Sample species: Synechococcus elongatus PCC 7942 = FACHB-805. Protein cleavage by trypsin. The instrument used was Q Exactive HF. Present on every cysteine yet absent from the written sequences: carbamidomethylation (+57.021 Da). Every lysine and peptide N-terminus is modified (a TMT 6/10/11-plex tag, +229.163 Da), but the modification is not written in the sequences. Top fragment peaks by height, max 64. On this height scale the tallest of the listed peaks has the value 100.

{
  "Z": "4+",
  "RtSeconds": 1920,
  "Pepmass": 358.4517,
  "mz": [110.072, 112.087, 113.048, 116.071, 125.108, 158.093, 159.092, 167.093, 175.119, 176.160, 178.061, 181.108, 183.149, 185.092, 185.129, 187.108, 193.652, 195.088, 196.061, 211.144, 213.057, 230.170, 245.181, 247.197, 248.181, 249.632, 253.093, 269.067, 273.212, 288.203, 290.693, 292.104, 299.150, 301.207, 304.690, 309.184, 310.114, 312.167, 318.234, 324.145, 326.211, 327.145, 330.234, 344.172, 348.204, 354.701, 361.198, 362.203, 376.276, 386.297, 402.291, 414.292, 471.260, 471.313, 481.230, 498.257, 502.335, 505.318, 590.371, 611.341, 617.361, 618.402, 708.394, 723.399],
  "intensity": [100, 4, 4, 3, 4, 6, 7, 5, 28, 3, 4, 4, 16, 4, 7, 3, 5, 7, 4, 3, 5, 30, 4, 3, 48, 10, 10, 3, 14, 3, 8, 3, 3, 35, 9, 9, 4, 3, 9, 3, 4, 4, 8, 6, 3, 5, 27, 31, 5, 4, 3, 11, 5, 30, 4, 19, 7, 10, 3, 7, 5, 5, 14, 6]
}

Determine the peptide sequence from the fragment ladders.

The 4+ precursor at m/z 358.4517 corresponds to a neutral mass of 1429.778 Da.

Starting from water plus a proton (19.018), the y series reads from the C-terminus:
y1 175.119: +156.101 = R
y2 361.198: +186.079 = W
y3 498.257: +137.059 = H
y4 611.341: +113.084 = L/I
y5 708.394: +97.053 = P
Gap from the last y ion to MH+: 722.39 = residues left unassigned

In the b series, reading runs from the N-terminus and begins at a proton (1.007):
b1 301.207: +300.200 = A with the terminal +229.16
b2 414.292: +113.085 = L/I
b3 471.313: +57.021 = G
b5 723.399: +252.086 = a gap that may be D + H (this step gives no order)

These steps get as far as ALG(252.086 Da)PLHWR, leaving the gaps open. I and L are not distinguished.

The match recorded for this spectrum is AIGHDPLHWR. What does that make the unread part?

The gap of 252.086 is HD, calculated 252.086.
Calculated mass 1429.778 Da; observed 1429.778 Da.

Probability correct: 99%
Fragment ions:
110.07: Imm-H
112.09: Imm-R-NH3
158.09: y1-NH3
159.09: Imm-W
167.09: int(GH-CO)
175.12: y1
183.15: int(PL-CO)
195.09: int(GH)
211.14: int(PL)
230.17: intact tag
249.63: y3++
253.09: int(HD)
273.21: a1
301.21: b1
304.69: b4++
310.11: int(GHD)
324.15: int(HW)
344.17: y2-NH3
348.20: int(PLH)
354.70: y5++
361.20: y2
362.20: b5++
386.30: a2
414.29: b2
471.31: b3
481.23: y3-NH3
498.26: y3
611.34: y4
708.39: y5
723.40: b5